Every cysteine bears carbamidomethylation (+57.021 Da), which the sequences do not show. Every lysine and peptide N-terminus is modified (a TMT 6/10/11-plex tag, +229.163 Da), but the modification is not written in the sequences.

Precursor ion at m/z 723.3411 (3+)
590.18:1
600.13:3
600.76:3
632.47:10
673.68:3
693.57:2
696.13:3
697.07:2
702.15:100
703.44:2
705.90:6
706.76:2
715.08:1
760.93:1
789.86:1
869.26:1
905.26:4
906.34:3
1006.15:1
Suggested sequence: unidentified
Measured neutral mass: 2167.001 Da

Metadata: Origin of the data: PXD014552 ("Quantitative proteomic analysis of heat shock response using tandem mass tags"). The material is from Saccharomyces cerevisiae. Sample conditions: run type: fraction series; method: TMT 2-plex, multinotch SPS-MS3, Orbitrap Fusion; fraction: fraction 6. Fragment tolerance: 0.5 m/z.